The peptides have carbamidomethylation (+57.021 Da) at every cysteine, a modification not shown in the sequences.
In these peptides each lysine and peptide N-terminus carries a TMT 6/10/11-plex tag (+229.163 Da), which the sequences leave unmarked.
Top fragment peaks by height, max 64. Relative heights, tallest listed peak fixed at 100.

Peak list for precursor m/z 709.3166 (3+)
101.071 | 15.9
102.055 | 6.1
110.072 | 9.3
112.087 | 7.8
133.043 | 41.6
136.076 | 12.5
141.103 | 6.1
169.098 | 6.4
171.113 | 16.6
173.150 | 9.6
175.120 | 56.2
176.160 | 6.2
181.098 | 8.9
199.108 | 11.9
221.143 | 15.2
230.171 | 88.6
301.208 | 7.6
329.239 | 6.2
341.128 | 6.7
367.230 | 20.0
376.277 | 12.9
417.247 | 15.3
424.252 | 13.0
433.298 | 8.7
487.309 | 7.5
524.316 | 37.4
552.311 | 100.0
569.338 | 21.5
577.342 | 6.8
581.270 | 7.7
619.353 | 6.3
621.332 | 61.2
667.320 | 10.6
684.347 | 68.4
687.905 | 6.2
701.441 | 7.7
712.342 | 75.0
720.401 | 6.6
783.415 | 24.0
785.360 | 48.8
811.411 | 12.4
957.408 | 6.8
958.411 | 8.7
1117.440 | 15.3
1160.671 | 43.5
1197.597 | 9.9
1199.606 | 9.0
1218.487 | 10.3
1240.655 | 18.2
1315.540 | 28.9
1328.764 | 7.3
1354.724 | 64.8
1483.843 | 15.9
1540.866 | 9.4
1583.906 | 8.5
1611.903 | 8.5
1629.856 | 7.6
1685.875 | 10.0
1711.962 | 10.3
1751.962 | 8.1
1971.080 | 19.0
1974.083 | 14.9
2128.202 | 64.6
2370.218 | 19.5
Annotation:
y1 +R	175.120
y4 +YQD	581.270
y6 +GF	785.360
y8 +GD	957.408
y9 +C	1117.440
y10 +T	1218.487
y11 +P	1315.540
b1 +H	367.230
b2 +G	424.252
b3 +Q	552.311
b4 +C	712.342
b5 +V	811.411
a3	524.316
a4	684.347
a5	783.415
immonium Q	101.071
immonium H	110.072
immonium R-NH3	112.087
immonium C(cam)	133.043
immonium Y	136.076
whole tag	230.171
Top candidate: HGQCVPTCGDGFYQDR
Confidence: near certain
Formula: C86[13C]4H133N26[15N]O29S2
Explained intensity: 52%
Cleavages seen: 11 of 15
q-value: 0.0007
From protein: Extracellular matrix organizing protein FRAS1 (FRAS1, Q86XX4)
Residues: 492-507
Observed mass: 2124.928 Da
Order not shown by the fragments: G9-D10, G11-F12, Y13-D15

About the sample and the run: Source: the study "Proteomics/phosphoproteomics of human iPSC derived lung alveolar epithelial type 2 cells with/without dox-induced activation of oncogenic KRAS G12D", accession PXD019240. The sample was sourced from Homo sapiens. Sample conditions: strain: iPSC line with NKX2-1 GFP and SFTPC tdTomato reporters; material: iPSC-derived alveolar epithelial type 2 cells; genotype: doxycycline-inducible KRAS G12D in AAVS1; extract: whole proteome; tmt mix: doxycycline vs vehicle. Digestion of the proteins employed trypsin. Spectrometer: Q Exactive HF-X. Charge deconvolution was applied to those fragments whose charge was readable.